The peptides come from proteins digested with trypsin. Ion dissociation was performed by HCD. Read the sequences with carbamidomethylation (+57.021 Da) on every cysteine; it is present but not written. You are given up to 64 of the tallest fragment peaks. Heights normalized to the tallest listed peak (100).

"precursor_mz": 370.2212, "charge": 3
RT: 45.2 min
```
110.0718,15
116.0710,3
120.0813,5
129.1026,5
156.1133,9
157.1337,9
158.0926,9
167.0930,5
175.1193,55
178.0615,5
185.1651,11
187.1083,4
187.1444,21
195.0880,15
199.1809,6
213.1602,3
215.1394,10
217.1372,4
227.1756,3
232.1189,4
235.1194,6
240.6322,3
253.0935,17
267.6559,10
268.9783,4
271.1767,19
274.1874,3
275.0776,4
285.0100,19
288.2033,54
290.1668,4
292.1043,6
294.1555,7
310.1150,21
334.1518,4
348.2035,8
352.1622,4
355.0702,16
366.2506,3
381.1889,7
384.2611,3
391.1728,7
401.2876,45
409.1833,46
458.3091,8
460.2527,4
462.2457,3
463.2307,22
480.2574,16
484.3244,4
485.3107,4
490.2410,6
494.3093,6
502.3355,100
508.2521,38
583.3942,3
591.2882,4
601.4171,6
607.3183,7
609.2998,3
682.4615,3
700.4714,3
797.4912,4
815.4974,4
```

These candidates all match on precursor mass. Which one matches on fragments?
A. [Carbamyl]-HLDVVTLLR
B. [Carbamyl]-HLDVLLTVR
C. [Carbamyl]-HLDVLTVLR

Which one? A, [Carbamyl]-HLDVVTLLR. Compare the matched b and y ions: 10 for A, 7 for B and 7 for C.

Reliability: high
Assignments: {"imm H": 110.07, "y1-NH3": 158.09, "y1": 175.12, "internal-TL-CO": 187.14, "internal-LL-CO": 199.18, "internal-TL": 215.14, "internal-LL": 227.18, "y2-NH3": 271.18, "y2": 288.20, "b2": 294.16, "a3": 381.19, "y3-NH3": 384.26, "b3-H2O": 391.17, "y3": 401.29, "b3": 409.18, "a4": 480.26, "y4-H2O": 484.32, "y4-NH3": 485.31, "b4-H2O": 490.24, "y4": 502.34, "b4": 508.25, "y5-H2O": 583.39, "b5": 607.32, "y6-H2O": 682.46, "y6": 700.47, "y7-H2O": 797.49, "y7": 815.50}